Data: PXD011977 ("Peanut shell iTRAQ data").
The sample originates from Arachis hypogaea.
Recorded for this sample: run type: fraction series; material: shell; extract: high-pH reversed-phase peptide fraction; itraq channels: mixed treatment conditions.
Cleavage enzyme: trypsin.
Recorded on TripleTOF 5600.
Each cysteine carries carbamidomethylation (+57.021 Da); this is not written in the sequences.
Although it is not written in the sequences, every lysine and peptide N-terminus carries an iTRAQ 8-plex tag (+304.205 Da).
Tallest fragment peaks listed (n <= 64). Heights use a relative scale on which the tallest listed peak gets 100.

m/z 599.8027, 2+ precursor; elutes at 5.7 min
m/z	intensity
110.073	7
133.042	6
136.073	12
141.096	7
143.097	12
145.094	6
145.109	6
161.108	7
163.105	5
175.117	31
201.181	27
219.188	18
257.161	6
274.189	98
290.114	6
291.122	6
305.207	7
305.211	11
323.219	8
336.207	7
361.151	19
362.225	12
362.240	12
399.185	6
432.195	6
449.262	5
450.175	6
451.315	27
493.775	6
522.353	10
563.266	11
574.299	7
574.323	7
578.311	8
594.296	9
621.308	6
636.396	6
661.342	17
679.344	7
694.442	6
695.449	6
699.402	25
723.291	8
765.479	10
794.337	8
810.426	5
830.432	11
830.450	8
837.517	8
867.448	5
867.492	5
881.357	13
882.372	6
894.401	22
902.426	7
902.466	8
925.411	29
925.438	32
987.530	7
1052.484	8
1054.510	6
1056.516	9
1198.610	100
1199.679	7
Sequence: GSETMDVR
P(correct): 0.98
Modified residues: only the fixed ones; Precursor error: -4.8 ppm; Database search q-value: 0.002; Observed mass: 1197.591 Da
Peak identities: 175.12 (y1), 257.16 (y2-17), 274.19 (y2), 305.21 (tag ion), 362.24 (b1), 449.26 (b2), 578.31 (b3), 621.31 (y5), 661.34 (b4-18), 679.34 (b4), 925.41 (b6)